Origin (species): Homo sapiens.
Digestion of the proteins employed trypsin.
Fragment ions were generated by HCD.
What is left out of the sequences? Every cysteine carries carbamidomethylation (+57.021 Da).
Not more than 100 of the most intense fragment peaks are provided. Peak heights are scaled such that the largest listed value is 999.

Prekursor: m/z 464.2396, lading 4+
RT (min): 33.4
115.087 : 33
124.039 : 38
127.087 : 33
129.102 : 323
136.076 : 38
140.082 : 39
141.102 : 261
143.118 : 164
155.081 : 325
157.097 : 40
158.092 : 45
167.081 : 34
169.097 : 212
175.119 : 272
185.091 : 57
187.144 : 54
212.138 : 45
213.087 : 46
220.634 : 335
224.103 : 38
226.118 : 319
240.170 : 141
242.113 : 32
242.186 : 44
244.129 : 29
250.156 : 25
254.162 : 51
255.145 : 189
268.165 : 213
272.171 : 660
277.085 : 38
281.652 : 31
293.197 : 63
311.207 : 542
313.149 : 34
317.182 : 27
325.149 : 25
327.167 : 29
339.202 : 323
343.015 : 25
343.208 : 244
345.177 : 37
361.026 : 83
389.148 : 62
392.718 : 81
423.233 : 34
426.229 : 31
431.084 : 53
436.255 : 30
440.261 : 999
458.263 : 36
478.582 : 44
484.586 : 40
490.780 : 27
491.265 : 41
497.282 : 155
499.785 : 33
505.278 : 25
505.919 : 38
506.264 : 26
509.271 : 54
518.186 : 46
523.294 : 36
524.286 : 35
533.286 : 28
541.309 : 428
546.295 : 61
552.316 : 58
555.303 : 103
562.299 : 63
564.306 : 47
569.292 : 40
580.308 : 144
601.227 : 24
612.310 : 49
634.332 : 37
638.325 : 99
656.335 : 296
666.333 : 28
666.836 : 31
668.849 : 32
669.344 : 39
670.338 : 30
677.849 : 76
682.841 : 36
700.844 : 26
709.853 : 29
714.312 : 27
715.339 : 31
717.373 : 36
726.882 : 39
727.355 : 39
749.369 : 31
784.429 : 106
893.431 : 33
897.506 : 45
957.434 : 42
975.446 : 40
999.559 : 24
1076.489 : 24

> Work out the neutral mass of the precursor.
The neutral mass is 1852.929 Da, from (m/z − 1.00728) × 4.

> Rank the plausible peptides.
#1 APGIPSGM[Oxidation]ETLKDTPAPR | almost certain

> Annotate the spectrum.
internal-PG-CO at 127.087; a2 at 141.102; internal-PG at 155.081; internal-PS-CO at 157.097; y1-NH3 at 158.092; internal-PS-H2O at 167.081; b2 at 169.097; y1 at 175.119; internal-PS at 185.091; y4 2+ at 220.634; internal-PSG-H2O at 224.103; b3 at 226.118; internal-PSG at 242.113; internal-LK at 242.186; internal-KD at 244.129; y2-H2O at 254.162; y2-NH3 at 255.145; internal-PGI at 268.165; y2 at 272.171; internal-M[Oxidation]E at 277.085; a4 at 311.207; internal-KDT-H2O at 327.167; b4 at 339.202; y3 at 343.208; internal-KDT at 345.177; internal-PSGM[Oxidation] at 389.148; y7 2+ at 392.718; y4-NH3 at 423.233; b5 at 436.255; y4 at 440.261; internal-TLKD at 458.263; y9-H2O 2+ at 490.780; y9 2+ at 499.785; b6-H2O at 505.278; y14 3+ at 505.919; internal-PGIPSG at 509.271; y5-NH3 at 524.286; y5 at 541.309; a7 at 552.316; y10-H2O 2+ at 555.303; b7-H2O at 562.299; y10 2+ at 564.306; b7 at 580.308; y12-CH4SO 2+ at 634.332; y6-H2O at 638.325; y6 at 656.335; y12 2+ at 666.333; y12 2+ isotope at 666.836; y13-CH4SO 2+ at 677.849; y13-H2O 2+ at 700.844; y13 2+ at 709.853; y14-H2O 2+ at 749.369; y7 at 784.429; b10-CH4SO at 893.431; y8 at 897.506; b10 at 957.434